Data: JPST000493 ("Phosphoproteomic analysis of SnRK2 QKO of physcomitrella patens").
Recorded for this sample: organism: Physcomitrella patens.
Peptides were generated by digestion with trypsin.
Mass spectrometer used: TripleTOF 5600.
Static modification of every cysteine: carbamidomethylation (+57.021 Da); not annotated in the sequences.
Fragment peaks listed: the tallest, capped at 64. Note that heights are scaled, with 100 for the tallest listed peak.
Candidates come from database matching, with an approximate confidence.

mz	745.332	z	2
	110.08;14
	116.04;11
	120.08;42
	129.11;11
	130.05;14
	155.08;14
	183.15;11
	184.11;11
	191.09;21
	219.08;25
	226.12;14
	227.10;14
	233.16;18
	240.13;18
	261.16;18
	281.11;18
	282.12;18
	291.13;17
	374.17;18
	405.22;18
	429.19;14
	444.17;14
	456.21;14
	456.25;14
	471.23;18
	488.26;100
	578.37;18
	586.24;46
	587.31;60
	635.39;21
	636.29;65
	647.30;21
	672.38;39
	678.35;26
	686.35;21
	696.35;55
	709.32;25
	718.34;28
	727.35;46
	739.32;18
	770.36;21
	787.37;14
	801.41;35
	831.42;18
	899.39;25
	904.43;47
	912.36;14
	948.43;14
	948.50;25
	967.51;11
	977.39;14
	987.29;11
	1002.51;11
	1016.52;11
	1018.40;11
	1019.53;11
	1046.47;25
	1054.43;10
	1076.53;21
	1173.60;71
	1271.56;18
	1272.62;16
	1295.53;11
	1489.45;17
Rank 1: M(+15.99)APGAFEALPS(+79.97)FR
Certainty: 99%
Calculated monoisotopic mass: 1488.6473 Da | Intensity explained: 53% | Backbone bonds with an ion: 5 of 12 | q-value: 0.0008 | Measured neutral mass: 1488.649 Da | Residues the ladder does not order: M1-A2, P3-A5, A8-L9, P10-R13
Fragment ions: [(586.24, "y4"), (770.36, "y6"), (899.39, "y7"), (1046.47, "y8"), (1271.56, "y11"), (636.29, "y11²⁺"), (219.08, "b2"), (904.43, "b9"), (488.26, "y4-H3PO4"), (672.38, "y6-H3PO4"), (801.41, "y7-H3PO4"), (948.50, "y8-H3PO4"), (1019.53, "y9-H3PO4"), (1076.53, "y10-H3PO4"), (1173.60, "y11-H3PO4"), (587.31, "y11-H3PO4²⁺"), (727.35, "b8-CH4SO"), (696.35, "prec-H3PO4²⁺"), (226.12, "int APG"), (120.08, "immonium F")]